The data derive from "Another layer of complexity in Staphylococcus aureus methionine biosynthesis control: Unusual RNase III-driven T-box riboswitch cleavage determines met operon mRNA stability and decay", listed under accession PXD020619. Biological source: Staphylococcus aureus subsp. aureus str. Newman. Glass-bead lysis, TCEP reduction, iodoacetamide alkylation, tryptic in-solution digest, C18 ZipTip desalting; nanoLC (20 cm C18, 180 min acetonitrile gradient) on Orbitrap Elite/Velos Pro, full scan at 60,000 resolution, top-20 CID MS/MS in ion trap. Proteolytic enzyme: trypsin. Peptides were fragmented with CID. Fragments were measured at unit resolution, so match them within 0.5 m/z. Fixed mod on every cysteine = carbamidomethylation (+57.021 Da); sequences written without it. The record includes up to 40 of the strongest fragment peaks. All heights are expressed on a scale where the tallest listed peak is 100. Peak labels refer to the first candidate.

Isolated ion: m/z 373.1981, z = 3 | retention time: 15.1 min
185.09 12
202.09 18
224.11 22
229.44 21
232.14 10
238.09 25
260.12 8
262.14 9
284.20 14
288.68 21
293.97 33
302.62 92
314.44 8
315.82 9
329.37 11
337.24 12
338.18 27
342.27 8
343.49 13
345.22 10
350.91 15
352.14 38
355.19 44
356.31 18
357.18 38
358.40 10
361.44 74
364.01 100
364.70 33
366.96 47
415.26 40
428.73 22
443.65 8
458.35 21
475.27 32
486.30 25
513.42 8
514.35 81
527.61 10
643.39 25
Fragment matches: 185.09 -> y1, 224.11 -> b2, 238.09 -> b4++, 284.20 -> y2, 302.62 -> b5++, 338.18 -> b3, 352.14 -> b6++, 415.26 -> y3, 475.27 -> b4, 514.35 -> y4, 643.39 -> y5
Peptide matches:
- R[+10.0083]GNHEVMVR[+10.0083] (99%)
Error: -0.1 ppm | Bonds covered: 7 of 8 | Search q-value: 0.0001 | Species: Staphylococcus aureus | Neutral mass: 1116.572 Da | Stretches of unproven order: R1-G2